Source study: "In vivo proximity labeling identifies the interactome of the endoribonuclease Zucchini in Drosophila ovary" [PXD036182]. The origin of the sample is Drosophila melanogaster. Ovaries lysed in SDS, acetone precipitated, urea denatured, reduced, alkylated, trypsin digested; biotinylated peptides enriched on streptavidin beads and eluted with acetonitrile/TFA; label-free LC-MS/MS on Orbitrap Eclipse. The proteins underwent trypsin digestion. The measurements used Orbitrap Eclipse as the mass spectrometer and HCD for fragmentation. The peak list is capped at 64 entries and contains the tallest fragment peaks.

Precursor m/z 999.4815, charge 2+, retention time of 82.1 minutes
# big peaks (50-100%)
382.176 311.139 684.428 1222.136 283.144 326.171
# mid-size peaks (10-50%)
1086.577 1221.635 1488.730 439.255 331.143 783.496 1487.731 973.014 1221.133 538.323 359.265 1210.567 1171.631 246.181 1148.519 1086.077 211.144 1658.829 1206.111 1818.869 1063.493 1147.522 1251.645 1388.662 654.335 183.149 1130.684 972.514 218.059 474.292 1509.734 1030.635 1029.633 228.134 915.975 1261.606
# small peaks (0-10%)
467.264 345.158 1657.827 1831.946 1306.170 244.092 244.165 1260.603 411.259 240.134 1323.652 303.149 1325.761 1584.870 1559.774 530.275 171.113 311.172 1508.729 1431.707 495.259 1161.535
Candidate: TPYQNALFFFDFQFGR (very likely)
PTMs: none | Molecular formula: C98H128N22O24 | Calculated monoisotopic mass: 1996.9472 Da | Error: +0.6 ppm | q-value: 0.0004
Ions assigned: 171.113 a2 | 654.335 y5 | 1063.493 y8 | 1210.567 y9 | 1323.652 y10 | 1508.729 y12 | 1509.734 y12+i